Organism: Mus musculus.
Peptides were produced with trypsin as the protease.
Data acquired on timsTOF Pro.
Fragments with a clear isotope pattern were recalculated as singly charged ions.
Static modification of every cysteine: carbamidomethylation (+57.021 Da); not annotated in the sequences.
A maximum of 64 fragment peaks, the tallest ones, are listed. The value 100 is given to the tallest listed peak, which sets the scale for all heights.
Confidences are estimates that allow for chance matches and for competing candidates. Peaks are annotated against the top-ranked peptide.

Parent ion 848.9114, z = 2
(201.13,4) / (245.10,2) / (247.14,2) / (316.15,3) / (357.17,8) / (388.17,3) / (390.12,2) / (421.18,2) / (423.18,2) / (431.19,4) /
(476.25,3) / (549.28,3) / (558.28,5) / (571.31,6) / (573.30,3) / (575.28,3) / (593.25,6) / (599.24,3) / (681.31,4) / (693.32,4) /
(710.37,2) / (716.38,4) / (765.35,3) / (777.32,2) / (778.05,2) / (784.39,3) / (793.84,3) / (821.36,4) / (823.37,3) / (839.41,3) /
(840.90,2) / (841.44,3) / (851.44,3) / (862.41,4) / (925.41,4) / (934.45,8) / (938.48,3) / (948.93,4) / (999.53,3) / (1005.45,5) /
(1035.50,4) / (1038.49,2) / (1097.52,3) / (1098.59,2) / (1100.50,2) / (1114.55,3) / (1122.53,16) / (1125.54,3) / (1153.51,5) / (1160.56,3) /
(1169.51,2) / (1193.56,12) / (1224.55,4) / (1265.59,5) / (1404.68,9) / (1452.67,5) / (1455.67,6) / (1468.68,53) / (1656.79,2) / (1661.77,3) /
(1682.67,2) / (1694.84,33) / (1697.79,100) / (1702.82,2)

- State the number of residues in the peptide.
  It has 15 residues.

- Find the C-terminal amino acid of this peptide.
  K = lysine.

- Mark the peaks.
  - 593.25: y(5)
- 821.36: y(7) +EV
- 934.45: y(8) +I
- 1035.50: y(9) +T
- 1122.53: y(10) +S
- 1193.56: y(11) +A
- 1455.67: y(13) +DF
- 357.17: b(3) +LQD
- 575.28: b(5) +FA
- 316.15: y(3)-NH3

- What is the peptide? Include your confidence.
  {"LQDFASTIEVMEEGK": "very strong"}

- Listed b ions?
  b3 and b5.